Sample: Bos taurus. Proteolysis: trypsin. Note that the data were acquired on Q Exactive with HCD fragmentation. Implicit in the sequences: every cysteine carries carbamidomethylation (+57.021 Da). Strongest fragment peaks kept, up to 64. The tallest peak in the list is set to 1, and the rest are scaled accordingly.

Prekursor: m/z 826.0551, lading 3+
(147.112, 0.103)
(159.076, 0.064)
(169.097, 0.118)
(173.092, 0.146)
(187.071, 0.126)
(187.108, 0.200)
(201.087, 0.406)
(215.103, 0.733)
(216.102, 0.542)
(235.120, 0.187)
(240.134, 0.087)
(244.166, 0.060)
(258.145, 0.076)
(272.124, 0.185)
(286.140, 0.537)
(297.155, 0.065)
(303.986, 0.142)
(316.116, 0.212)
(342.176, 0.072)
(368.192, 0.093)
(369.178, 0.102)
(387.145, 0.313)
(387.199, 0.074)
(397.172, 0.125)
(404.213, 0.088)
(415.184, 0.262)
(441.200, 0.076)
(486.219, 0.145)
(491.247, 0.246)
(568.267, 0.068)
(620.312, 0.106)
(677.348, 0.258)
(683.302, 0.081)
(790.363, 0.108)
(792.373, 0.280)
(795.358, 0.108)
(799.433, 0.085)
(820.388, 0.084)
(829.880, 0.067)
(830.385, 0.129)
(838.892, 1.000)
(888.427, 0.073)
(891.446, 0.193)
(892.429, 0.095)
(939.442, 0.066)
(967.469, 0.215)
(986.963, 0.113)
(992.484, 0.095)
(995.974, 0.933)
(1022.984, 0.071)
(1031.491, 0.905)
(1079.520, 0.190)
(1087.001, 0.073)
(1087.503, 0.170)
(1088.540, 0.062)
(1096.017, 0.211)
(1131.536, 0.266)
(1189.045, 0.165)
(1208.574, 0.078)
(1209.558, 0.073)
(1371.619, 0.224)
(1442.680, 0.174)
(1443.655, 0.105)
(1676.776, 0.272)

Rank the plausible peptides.
VDAEAGGTVPHAYESTVDSVSGAEK (prob. 99%)

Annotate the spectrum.
* 147.112 = y1
* 159.076 = int(GT)
* 173.092 = int(AE-CO)
* 187.071 = int(DA)
* 187.108 = a2
* 201.087 = int(AE)
* 215.103 = b2
* 235.120 = int(PH)
* 258.145 = a3
* 272.124 = int(AEA)
* 286.140 = b3
* 316.116 = int(DAE)
* 397.172 = b4-H2O
* 404.213 = y4
* 415.184 = b4
* 486.219 = b5
* 491.247 = y5
* 677.348 = y7
* 683.302 = b8-H2O
* 790.363 = y15++
* 792.373 = y8
* 820.388 = precursor-NH3+++
* 829.880 = y16-H2O++
* 830.385 = y16-NH3++
* 838.892 = y16++
* 888.427 = y17++
* 891.446 = y9
* 967.469 = y19++
* 986.963 = y20-H2O++
* 992.484 = y10
* 995.974 = y20++
* 1022.984 = y21-NH3++
* 1031.491 = y21++
* 1079.520 = y11
* 1087.001 = y22-H2O++
* 1087.503 = b12-H2O
* 1096.017 = y22++
* 1131.536 = y23++
* 1189.045 = y24++
* 1208.574 = y12
* 1371.619 = y13
* 1442.680 = y14
* 1676.776 = y16

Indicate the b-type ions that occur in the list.
b2, b3, b4 and b5.

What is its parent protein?
Biorientation of chromosomes in cell division 1 like 1 (BOD1L1, A0AAA9T5M5), residues 1908 to 1932.